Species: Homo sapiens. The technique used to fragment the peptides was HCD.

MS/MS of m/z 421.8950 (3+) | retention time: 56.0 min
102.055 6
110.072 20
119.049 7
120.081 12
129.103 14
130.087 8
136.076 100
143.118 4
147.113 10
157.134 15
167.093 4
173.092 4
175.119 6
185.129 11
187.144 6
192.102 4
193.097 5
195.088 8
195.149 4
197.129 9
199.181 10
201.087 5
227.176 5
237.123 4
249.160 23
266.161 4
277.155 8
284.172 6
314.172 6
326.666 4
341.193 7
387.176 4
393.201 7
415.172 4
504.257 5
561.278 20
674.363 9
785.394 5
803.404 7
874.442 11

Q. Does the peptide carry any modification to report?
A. No, nothing to report.

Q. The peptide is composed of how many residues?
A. The peptide is 11 residues long.

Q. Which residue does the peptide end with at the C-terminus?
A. K, lysine.

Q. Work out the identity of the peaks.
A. 102.055 = immonium E; 110.072 = immonium H; 129.103 = y1-H2O; 130.087 = y1-NH3; 136.076 = immonium Y; 147.113 = y1; 157.134 = int LA-CO; 167.093 = int GH-CO; 173.092 = int AE-CO; 185.129 = int LA; 195.088 = int GH; 199.181 = int LL-CO; 201.087 = int AE; 227.176 = int LL; 249.160 = a2; 266.161 = y2-H2O; 277.155 = b2; 284.172 = y2; 314.172 = int LAE; 341.193 = y3; 393.201 = y7-H2O(2+); 415.172 = int GYGH; 504.257 = y4; 561.278 = y5; 674.363 = y6; 785.394 = y7-H2O; 803.404 = y7; 874.442 = y8

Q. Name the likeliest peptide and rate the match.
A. YLLAELGYGHK (confidence 0.99)